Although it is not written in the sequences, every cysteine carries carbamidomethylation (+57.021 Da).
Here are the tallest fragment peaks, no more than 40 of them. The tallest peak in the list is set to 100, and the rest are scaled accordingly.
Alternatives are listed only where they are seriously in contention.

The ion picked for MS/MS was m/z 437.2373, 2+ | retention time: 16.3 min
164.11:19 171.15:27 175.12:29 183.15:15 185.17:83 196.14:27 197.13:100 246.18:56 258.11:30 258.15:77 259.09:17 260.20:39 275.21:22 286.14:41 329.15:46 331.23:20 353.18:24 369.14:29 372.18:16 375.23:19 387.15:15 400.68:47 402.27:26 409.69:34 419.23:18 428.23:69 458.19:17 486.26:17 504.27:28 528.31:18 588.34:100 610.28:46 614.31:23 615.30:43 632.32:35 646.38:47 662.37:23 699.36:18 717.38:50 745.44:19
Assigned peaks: [(246.18, "y2"), (375.23, "y3"), (504.27, "y4"), (632.32, "y5"), (486.26, "y4-H2O"), (614.31, "y5-H2O"), (615.30, "y5-NH3"), (353.18, "b3-NH3"), (610.28, "b5-H2O"), (428.23, "prec-H2O 2+"), (369.14, "int. QEE-H2O"), (387.15, "int. QEE")]
Candidate: QLQEEVK
Certainty: 95%
Share of listed intensity explained: 28% | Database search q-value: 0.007 | Source protein: C4-type zinc ribbon domain-containing protein (aq_1223, O67273) | Position in protein: 63-69 | Residues whose order the peaks leave open: Q1-L2, V6-K7

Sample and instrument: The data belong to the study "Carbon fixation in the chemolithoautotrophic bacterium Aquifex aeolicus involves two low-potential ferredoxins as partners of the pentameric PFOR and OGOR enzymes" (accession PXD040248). The sample under study is from Aquifex aeolicus. Recorded for this sample: strain: VF5; material: cells; medium: SME mineral medium with thiosulfate under H2/CO2; time: late exponential phase; extract: total protein extract (5% SDS), S-Trap digestion. Protein cleavage by trypsin. MS/MS on Q Exactive, fragmentation by HCD.